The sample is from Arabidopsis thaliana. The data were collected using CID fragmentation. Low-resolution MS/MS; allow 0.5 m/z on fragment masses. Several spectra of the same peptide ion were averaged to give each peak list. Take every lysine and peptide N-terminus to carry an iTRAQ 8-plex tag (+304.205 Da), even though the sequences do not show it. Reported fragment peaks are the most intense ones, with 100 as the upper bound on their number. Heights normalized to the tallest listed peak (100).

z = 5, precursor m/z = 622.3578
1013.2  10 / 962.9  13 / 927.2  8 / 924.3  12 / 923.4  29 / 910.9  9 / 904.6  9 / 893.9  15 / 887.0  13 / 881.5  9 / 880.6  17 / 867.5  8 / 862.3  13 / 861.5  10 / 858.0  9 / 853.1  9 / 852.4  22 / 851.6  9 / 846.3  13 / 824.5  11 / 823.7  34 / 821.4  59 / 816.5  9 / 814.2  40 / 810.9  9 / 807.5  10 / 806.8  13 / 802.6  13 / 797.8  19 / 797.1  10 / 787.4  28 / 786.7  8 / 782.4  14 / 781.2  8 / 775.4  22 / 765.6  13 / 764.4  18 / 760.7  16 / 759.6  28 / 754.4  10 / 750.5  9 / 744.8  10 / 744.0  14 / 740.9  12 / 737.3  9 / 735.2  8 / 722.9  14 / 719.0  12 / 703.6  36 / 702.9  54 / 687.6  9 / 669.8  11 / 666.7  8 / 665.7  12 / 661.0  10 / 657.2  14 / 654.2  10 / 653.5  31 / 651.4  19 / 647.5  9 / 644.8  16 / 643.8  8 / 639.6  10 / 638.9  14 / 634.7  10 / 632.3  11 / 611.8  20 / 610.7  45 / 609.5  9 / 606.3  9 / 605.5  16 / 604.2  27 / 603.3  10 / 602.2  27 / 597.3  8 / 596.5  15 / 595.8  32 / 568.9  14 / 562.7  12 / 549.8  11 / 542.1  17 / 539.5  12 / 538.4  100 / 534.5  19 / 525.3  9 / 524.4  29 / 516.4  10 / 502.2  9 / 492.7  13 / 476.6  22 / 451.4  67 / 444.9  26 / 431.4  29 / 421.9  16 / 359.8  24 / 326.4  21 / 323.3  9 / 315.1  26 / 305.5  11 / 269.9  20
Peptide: QTLAGLNPYSIQLVEEWPLISK
Probability correct: 0.99
Modifications: only the fixed ones
Intensity explained: 21%
Backbone bonds with an ion: 10 of 21
Order not shown by the fragments: Q1-L3, A4-G5, L6-I11, Q12-L13, E15-W17
What each peak is: 538.4 y2, 451.4 y1, 702.9 y9^2+, 823.7 y11^2+, 653.5 y8^2+, 775.4 b5, 651.4 y3, 764.4 y4, 539.5 y2 isotope, 861.5 y5, 647.5 b3